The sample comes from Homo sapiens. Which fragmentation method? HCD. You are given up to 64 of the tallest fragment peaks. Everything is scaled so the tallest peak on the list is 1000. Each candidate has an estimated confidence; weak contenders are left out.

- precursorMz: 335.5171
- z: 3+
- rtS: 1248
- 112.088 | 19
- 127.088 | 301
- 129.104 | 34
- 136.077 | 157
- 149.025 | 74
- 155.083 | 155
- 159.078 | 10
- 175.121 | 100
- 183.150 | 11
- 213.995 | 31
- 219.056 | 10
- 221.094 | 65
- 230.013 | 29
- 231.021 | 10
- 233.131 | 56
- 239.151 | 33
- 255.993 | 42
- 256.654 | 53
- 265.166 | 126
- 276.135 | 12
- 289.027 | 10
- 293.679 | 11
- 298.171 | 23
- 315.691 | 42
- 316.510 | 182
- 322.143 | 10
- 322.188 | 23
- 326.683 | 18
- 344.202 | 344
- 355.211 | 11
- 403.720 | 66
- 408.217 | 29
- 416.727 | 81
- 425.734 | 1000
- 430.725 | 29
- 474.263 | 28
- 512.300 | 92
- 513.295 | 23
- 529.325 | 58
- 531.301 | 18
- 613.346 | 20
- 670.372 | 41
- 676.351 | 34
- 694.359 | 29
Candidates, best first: {"GPYGTPTRR": 0.99}
Modified residues: none
Calculated mass: 1003.5199 Da
Mass error: +9.5 ppm
Intensity explained: 82%
Cleavages seen: 6 of 8
From protein: NADPH oxidase 5 (NOX5, Q96PH1)
Position in protein: 569-577
Protein's organism: Homo sapiens
Neutral mass: 1003.529 Da
Stretches of unproven order: P6-R8
Assignments:
112.09 → imm R-17
127.09 → a2
136.08 → imm Y
155.08 → b2
159.08 → GT internal
175.12 → y1
221.09 → YG internal
256.65 → y4-17^2
265.17 → y4^2
315.69 → y5^2
316.51 → y8^3
322.14 → YGT internal
344.20 → y6^2
355.21 → PTR internal
416.73 → y7-18^2
425.73 → y7^2
474.26 → y8^2
512.30 → y4-17
529.33 → y4
613.35 → y5-17
670.37 → y6-17